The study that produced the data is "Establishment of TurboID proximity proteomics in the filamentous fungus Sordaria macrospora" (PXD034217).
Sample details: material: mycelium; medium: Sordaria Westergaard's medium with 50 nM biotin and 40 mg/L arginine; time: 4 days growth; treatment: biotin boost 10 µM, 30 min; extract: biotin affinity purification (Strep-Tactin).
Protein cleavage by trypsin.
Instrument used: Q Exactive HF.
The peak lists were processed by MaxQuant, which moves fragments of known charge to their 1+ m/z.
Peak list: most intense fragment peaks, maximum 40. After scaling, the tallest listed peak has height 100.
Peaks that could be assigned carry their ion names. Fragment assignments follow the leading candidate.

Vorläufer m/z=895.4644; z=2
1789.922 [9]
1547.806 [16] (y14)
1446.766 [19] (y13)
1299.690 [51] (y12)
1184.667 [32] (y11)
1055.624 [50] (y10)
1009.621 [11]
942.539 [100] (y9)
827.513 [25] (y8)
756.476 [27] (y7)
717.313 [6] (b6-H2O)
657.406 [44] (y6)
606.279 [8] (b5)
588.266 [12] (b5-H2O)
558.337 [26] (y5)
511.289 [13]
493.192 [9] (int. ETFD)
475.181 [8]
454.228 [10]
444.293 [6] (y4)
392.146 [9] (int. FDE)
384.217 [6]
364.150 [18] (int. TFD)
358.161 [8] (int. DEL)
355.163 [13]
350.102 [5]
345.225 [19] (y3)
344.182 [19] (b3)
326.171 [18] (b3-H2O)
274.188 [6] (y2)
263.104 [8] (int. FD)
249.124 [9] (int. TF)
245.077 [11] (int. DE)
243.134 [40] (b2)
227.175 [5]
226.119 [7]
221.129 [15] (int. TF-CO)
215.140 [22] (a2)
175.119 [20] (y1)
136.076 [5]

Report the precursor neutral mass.
Mass (neutral) 1788.914 Da, computed as (m/z − 1.00728) × 2.

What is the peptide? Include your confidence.
LETFDELS[+27.9949]AVVNVAVR (confidence 0.90)

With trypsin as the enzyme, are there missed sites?
No.